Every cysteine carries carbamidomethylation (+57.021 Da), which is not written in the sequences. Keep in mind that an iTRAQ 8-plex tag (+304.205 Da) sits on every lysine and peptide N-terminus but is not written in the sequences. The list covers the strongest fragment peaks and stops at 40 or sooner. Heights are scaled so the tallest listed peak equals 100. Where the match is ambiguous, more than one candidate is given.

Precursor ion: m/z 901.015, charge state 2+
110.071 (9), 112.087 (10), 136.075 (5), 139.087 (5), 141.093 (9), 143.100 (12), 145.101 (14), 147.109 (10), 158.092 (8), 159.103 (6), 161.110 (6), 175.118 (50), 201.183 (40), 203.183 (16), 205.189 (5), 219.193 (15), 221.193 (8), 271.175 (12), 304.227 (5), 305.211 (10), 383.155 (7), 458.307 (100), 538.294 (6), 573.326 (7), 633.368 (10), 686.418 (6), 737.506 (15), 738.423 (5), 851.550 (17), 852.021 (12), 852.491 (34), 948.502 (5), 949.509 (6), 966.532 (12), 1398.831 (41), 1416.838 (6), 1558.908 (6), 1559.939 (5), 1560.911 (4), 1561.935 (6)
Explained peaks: y1+ 175.12, y4+ 458.31, y5+ 573.33, y6+ 686.42, b1+ 737.51, b2+ 851.55, y1-NH3+ 158.09, y2-NH3+ 271.18, y8-H3PO4+ 852.49, y9-H3PO4+ 966.53, p-H3PO4++ 852.02, Imm-R-NH3 112.09, cleaved tag 305.21
Likeliest peptide: KNPS[+79.9663]LDGLLR (0.99)
Cleavages seen: 6 of 9; Organism: Phaeodactylum tricornutum; Precursor neutral mass: 1800.015 Da; Residues whose order the peaks leave open: P3-S4, G7-L9

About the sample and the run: The biological source of the sample is Phaeodactylum tricornutum. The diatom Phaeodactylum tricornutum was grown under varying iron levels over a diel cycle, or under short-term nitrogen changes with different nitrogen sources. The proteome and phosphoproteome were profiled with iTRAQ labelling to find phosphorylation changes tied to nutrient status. Conditions of this sample: material: cells. Protein cleavage by trypsin. Source instrument: LTQ Orbitrap Velos.